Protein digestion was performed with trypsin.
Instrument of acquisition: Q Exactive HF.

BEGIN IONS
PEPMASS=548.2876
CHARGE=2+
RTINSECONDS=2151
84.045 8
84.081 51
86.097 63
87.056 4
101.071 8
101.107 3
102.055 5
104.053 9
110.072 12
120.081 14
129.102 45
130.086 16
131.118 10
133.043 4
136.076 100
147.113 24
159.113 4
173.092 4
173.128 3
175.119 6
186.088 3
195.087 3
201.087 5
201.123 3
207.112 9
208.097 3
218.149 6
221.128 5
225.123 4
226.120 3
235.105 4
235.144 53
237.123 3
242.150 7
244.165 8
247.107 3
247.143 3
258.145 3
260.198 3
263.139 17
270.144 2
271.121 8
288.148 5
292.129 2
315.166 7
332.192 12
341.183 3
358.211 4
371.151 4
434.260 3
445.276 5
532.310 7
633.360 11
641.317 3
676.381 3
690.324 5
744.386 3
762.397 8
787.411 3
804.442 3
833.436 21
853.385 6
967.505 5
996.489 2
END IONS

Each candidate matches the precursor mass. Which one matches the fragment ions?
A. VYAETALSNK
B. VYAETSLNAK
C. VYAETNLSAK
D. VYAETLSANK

Best fit: B

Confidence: almost certain, 99%
Assigned peaks: 84.045 (imm E-18), 84.081 (imm K-17), 86.097 (imm L/I), 87.056 (imm N), 101.107 (imm K), 102.055 (imm E), 129.102 (y_1-18), 130.086 (y_1-17), 136.076 (imm Y), 147.113 (y_1), 173.092 (internal-AE-28), 186.088 (internal-NA), 201.087 (internal-AE), 201.123 (y_2-17), 207.112 (internal-YA-28), 218.149 (y_2), 235.105 (internal-YA), 235.144 (a_2), 258.145 (y_5-17^2), 263.139 (b_2), 315.166 (y_3-17), 332.192 (y_3), 445.276 (y_4), 532.310 (y_5), 633.360 (y_6), 744.386 (y_7-18), 762.397 (y_7), 833.436 (y_8), 996.489 (y_9)